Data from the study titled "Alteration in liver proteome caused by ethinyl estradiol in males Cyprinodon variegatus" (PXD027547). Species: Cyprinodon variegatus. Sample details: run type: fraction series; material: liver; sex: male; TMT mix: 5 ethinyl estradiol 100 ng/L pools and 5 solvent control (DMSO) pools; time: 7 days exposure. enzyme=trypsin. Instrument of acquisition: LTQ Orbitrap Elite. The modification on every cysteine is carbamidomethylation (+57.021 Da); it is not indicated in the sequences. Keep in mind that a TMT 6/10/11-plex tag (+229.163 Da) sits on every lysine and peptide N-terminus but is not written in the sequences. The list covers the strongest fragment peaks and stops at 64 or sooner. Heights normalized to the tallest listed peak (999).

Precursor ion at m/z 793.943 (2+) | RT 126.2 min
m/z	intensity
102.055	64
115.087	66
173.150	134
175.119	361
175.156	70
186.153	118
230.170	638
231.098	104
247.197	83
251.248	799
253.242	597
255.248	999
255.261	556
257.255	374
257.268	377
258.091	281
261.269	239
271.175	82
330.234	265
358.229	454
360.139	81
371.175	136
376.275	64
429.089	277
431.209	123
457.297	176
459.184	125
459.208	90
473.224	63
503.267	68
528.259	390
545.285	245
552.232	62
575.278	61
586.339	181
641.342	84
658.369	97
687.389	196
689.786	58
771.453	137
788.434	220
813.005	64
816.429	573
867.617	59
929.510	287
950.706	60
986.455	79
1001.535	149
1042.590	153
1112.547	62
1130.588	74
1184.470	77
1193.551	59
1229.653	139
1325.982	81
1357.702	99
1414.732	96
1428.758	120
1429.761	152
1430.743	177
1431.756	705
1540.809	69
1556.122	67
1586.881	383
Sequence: QVETELLPCLR (confidence 99%)
PTMs: only the fixed ones | Calculated mass: 1585.8701 Da | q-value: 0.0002 | Protein's organism: Cyprinodon variegatus | Measured neutral mass: 1585.871 Da
Explained peaks:
  175.119 y1
  545.285 y4
  658.369 y5
  771.453 y6
  1001.535 y8
  1130.588 y9
  1229.653 y10
  358.229 b1
  457.297 b2
  586.339 b3
  687.389 b4
  816.429 b5
  929.510 b6
  1042.590 b7
  271.175 y2-NH3
  431.209 y3-NH3
  528.259 y4-NH3
  641.342 y5-NH3
  330.234 a1
  788.434 a5
  1586.881 p
  360.139 internal ETE
  371.175 internal LPC
  459.208 internal VETE
  473.224 internal ETEL
  102.055 imm(E)
  230.170 cleaved tag